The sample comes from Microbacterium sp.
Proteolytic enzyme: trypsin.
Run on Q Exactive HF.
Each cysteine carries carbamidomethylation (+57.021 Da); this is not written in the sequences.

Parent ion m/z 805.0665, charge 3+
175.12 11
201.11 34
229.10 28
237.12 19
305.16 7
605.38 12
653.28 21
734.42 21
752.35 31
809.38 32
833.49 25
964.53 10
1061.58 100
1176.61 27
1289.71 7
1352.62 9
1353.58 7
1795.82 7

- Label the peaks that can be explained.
  175.12 y1, 605.38 y5, 734.42 y6, 833.49 y7, 964.53 y8, 1061.58 y9, 1176.61 y10, 1289.71 y11, 653.28 b6, 752.35 b7, 809.38 b8, 1352.62 b13, 305.16 y2-NH3, 201.11 int PM-CO, 229.10 int PM

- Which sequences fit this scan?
  1. HGHGTYVGPMSLDPMVEALVFR	0.99

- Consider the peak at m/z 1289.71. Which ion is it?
  m/z 1289.71, ion y11, the last 11 residues (LDPMVEALVFR), charge 1+.

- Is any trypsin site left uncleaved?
  No, none.

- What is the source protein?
  FadR/GntR family transcriptional regulator (PWF71_17085, A0AAJ6AQI9, Microbacterium maritypicum), residues 69 to 90; number of other genes with the same peptide: 1.